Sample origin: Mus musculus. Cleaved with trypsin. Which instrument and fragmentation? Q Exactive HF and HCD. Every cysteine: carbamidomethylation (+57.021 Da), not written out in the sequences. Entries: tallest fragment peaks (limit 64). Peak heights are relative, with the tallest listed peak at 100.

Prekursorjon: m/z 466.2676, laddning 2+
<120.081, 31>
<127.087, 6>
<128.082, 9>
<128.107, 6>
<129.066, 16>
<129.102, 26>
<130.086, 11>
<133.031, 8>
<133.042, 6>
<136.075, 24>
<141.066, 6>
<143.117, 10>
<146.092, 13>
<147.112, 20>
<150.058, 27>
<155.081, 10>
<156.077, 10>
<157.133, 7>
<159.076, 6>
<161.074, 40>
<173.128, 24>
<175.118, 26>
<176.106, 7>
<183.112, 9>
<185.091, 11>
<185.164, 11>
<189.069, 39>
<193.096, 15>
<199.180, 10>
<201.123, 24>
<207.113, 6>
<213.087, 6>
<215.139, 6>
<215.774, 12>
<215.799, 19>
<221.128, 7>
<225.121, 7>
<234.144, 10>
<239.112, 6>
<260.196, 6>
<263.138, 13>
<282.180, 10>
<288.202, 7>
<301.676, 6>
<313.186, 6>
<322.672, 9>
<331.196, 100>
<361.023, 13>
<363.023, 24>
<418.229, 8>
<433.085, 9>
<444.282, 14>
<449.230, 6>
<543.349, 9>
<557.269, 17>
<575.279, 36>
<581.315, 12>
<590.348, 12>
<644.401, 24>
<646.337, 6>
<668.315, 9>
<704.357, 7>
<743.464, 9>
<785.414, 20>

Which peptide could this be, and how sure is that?
* GMVTVIPSK, high

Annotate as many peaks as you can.
129.10 -> y1-H2O, 130.09 -> y1-NH3, 147.11 -> y1, 161.07 -> a2, 189.07 -> b2, 234.14 -> y2, 313.19 -> y3-H2O, 331.20 -> y3, 444.28 -> y4, 543.35 -> y5, 644.40 -> y6, 743.46 -> y7, 785.41 -> b8

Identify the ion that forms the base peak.
That's y3 at m/z 331.196, in other words the last 3 residues (PSK), charge 1+.

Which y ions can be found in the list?
y1, y2, y3, y4, y5, y6 and y7.

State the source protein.
Mucin-2 (Fcgbpl1, E9PVG8), residues 2477 to 2485.

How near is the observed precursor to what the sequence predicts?
Theoretical m/z = 466.2677, thus error = -0.2 ppm.